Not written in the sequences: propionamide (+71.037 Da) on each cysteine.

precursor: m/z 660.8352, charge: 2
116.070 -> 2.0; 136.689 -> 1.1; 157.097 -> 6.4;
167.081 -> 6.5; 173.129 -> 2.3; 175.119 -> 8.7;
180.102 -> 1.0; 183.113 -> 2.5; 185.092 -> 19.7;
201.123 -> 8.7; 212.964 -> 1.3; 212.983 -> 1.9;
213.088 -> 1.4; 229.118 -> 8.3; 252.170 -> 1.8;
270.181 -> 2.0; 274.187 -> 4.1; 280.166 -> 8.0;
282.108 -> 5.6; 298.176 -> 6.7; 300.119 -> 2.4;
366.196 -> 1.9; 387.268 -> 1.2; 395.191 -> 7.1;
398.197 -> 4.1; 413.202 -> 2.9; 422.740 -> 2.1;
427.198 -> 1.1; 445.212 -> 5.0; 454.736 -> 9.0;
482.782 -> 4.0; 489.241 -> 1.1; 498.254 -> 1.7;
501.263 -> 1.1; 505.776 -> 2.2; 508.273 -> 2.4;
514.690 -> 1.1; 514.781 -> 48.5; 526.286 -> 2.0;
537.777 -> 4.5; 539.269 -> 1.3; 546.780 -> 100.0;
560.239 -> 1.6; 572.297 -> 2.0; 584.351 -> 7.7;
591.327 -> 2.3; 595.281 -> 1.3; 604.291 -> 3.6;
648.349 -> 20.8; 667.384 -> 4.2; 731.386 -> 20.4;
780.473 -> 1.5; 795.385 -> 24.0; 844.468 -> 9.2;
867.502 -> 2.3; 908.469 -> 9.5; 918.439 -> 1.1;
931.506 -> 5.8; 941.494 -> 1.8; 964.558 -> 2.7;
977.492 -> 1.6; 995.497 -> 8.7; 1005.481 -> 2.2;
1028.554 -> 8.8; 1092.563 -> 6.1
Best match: IDPSIM[Oxidation]GGM[Oxidation]IVR (confidence 0.99)
Modifications: oxidation on M6 and oxidation on M9
Chemical formula: C55H97N15O18S2
Precursor mass error: -1.4 ppm
Cleavages seen: 10 of 11
Source protein: ATP synthase peripheral stalk subunit OSCP, mitochondrial (ATP5PO, P13621)
Residues: 177-188
Taxon: Bos taurus
Observed mass: 1319.656 Da
What each peak is: 157.10 -> int(PS-CO), 167.08 -> int(PS-H2O), 175.12 -> y1, 185.09 -> int(PS), 201.12 -> a2, 213.09 -> int(DP), 229.12 -> b2, 274.19 -> y2, 282.11 -> int(DPS-H2O), 298.18 -> a3, 300.12 -> int(DPS), 366.20 -> y7-CH4SO^2+, 387.27 -> y3, 395.19 -> b4-H2O, 398.20 -> y7^2+, 413.20 -> b4, 422.74 -> y8-CH4SO^2+, 445.21 -> int(PSIM[Oxidation]), 454.74 -> y8^2+, 498.25 -> y9^2+, 508.27 -> b5-H2O, 514.78 -> y10-CH4SO^2+, 526.29 -> b5, 537.78 -> y10-H2O^2+, 546.78 -> y10^2+, 572.30 -> y11-CH4SO^2+, 584.35 -> y6-CH4SO, 591.33 -> y5, 604.29 -> y11^2+, 648.35 -> y6, 731.39 -> y7-CH4SO, 795.39 -> y7, 844.47 -> y8-CH4SO, 908.47 -> y8, 931.51 -> y9-CH4SO, 977.49 -> y9-H2O, 995.50 -> y9, 1028.55 -> y10-CH4SO, 1092.56 -> y10

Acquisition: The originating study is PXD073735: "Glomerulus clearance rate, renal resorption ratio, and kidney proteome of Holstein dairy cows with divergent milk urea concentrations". Origin (species): Bos taurus. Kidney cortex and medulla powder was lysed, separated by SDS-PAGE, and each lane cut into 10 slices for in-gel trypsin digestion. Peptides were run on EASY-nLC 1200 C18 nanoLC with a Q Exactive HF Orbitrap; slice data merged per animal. Experimental condition: strain: German Holstein; material: kidney cortex and medulla; medium: total mixed ration, 15% crude protein. Protein cleavage by trypsin. Acquisition was done on Q Exactive HF.